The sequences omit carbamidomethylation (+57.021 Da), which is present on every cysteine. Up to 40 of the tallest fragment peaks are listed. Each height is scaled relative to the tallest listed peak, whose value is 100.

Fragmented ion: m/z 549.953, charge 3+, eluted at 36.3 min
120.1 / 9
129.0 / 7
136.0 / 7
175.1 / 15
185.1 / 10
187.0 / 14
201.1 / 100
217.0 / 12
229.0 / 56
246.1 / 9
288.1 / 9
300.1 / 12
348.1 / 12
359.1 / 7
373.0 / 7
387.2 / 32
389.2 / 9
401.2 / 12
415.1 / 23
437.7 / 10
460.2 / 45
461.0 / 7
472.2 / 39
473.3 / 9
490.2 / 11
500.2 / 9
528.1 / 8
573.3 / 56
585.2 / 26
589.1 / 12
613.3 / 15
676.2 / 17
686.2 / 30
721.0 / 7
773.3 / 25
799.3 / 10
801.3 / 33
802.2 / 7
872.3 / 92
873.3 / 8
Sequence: SEMIQMEDVLALIR
Match probability: 0.99
Competing matches: none
Formula: C70H122N18O23S2; Share of listed intensity explained: 31%; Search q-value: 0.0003; From protein: E3 ubiquitin-protein ligase Bre1 (Bre1, Q9VRP9); Location: 452-465; Order not shown by the fragments: S1-E2, I4-Q5, M6-E7, D8-V9
Peak labels: 175.1 y1; 288.1 y2; 401.2 y3; 201.1 y3(2+); 472.2 y4; 585.2 y5; 799.3 y7; 217.0 b2; 348.1 b3; 589.1 b5; 473.3 y4 isotope

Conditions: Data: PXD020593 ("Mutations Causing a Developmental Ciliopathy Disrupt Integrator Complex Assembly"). Species in the dataset: Drosophila melanogaster and Homo sapiens. Sample details: strain: S2. The digesting enzyme was trypsin. For these measurements the instrument was Orbitrap Fusion. Fragment tolerance: 0.5 m/z.